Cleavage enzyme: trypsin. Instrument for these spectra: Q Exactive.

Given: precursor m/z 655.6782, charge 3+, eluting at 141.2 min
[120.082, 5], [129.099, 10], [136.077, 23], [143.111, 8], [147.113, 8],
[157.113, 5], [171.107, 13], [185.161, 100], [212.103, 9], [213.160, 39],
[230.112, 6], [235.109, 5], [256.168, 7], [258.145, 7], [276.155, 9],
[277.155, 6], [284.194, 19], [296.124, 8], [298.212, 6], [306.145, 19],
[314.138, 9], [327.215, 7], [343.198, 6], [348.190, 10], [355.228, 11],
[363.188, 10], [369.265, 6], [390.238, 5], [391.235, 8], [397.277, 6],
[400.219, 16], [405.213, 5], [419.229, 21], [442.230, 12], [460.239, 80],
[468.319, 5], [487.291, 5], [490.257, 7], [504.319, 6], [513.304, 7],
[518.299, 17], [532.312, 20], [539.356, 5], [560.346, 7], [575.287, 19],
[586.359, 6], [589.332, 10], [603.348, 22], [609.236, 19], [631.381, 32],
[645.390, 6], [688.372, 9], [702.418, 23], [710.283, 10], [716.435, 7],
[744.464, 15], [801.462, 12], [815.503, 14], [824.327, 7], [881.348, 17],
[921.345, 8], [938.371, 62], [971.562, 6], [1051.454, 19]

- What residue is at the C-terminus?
  K, that is, lysine.

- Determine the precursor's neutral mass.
  Result 1964.013 Da; calc: (m/z − 1.00728) × 3.

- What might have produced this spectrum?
  1. VIAAYLLAVLGGNTC[Methylthio]PSEK	0.99

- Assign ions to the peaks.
  136.077	imm Y
147.113	y1
213.160	b2
235.109	internal AY
256.168	internal IAA
258.145	y2-18
276.155	y2
277.155	internal YL
284.194	b3
298.212	internal LLA
306.145	internal AAY
348.190	internal AYL
363.188	y3
390.238	internal YLL
397.277	internal LLAV
419.229	internal IAAY
442.230	y4-18
460.239	y4
518.299	b5
609.236	y5
631.381	b6
710.283	y6
744.464	b7
815.503	b8
824.327	y7
881.348	y8
921.345	y9-17
938.371	y9
1051.454	y10

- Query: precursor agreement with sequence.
  Calculation gives m/z 655.6776, hence an error of +0.8 ppm.

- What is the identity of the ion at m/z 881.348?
  mz=881.348; ion=y8; description=the last 8 residues (GNTCPSEK), charge 1+

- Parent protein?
  60S acidic ribosomal protein P2 (Q38M67), residues 3 to 21; number of other genes with the same peptide: 1.

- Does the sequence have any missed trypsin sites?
  Zero missed sites.